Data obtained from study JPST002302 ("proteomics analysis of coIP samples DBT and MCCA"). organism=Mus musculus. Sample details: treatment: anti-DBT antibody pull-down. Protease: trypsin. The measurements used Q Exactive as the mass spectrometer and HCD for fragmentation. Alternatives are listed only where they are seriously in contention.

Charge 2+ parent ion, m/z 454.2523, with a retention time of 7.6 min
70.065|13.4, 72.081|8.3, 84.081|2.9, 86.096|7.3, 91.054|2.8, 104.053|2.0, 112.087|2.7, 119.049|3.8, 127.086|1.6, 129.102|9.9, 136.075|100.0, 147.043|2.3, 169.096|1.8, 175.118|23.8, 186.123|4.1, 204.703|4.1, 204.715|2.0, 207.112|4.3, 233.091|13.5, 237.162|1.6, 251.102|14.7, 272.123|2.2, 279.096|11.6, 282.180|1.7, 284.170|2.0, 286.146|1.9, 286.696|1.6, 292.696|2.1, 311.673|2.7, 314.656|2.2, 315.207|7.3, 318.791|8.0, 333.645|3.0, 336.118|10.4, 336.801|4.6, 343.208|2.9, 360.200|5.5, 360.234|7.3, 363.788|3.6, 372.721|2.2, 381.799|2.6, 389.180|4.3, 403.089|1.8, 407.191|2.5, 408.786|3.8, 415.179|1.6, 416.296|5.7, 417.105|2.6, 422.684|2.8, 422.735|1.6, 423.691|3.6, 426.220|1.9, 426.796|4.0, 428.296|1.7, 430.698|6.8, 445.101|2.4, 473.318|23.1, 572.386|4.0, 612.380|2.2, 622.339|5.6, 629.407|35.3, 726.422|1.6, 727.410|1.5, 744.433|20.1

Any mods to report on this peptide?
Yes. To report: carbamidomethylation on K6.

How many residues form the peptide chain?
A total of 7 residues.

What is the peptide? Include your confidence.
{"YDGVIK[Carbamidomethyl]R": "fairly high, 90%"}

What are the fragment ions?
136.075: Y immonium
629.407: y5
175.118: y1
473.318: y3
744.433: y6
251.102: a2
279.096: b2
336.118: b3
72.081: V immonium
360.234: y2
86.096: L/I immonium
315.207: y5²⁺
572.386: y4
343.208: y2-NH3
112.087: R-NH3 immonium
372.721: y6²⁺
272.123: internal DGV
612.380: y5-NH3
286.696: y4²⁺
726.422: y6-H2O
727.410: y6-NH3